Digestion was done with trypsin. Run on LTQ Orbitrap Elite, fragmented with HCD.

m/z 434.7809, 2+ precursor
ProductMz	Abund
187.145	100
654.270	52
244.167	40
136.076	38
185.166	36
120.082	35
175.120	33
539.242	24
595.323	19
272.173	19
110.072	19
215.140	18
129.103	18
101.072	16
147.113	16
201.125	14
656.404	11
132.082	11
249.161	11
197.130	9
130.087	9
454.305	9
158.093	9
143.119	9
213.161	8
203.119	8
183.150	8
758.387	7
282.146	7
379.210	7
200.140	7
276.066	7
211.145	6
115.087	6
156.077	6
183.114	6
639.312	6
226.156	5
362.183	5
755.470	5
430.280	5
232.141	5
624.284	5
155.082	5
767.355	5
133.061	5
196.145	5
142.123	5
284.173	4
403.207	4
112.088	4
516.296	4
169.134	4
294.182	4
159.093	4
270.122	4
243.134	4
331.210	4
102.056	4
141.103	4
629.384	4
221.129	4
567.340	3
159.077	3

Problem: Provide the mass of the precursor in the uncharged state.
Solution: The m/z less the proton mass (1.00728), all multiplied by 2, is 867.547 Da.

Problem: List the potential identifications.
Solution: IVTTPIPK [98%]

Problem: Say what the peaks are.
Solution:
129.103 → y1-H2O+
130.087 → y1-NH3+
147.113 → y1+
185.166 → a2+
213.161 → b2+
226.156 → y2-H2O+
244.167 → y2+
454.305 → y4+
656.404 → y6+
755.470 → y7+
Probably co-isolated: TLDC(+57.02)FGR [z=2] - y1+ 175.120, b2+ 215.140, y2+ 232.141, y3+ 379.210, y4+ 539.242, y5+ 654.270, y6+ 767.355